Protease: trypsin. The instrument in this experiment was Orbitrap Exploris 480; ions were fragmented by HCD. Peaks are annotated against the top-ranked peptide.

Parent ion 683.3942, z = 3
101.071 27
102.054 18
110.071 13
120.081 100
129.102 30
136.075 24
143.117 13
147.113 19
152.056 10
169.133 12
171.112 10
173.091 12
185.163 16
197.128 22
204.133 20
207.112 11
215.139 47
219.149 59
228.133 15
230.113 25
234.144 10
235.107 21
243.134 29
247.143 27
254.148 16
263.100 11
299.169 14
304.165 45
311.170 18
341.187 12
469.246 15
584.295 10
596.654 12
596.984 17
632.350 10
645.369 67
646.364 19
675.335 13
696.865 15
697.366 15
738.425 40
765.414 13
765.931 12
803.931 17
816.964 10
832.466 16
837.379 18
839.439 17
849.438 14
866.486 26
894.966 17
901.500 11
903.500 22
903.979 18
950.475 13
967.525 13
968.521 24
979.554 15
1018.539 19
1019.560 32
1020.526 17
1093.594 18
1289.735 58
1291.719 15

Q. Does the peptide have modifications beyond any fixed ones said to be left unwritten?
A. Nope.

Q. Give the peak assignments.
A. y1 = 147.11, y2 = 204.13, y3 = 341.19, y5 = 469.25, y8 = 738.43, y9 = 866.49, y10 = 979.55, y11 = 1093.59, y13 = 1289.74, y13²⁺ = 645.37, y16²⁺ = 765.93, y19²⁺ = 901.50, b2 = 247.14, b3 = 304.17, b7 = 646.36, y1-H2O = 129.10, a2 = 219.15, int GL-CO = 143.12, int PV-CO = 169.13, int GL = 171.11, int TA = 173.09, int PV = 197.13, int LT = 215.14, int NL = 228.13, int TAG = 230.11, int LQG = 299.17, int PVN = 311.17, imm. Q = 101.07, imm. H = 110.07, imm. F = 120.08

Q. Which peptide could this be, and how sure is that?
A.
* VFGLTAGLPVNLQGLVGAHGK - very high

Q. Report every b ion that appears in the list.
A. b2, b3 and b7.

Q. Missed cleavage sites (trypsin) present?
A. Missed cleavages: none.

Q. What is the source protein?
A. transketolase (DWZ32_19470, A0AB37M8F4, Bacteroides intestinalis), residues 614 to 634 (not unique: other genes encoding it, 4).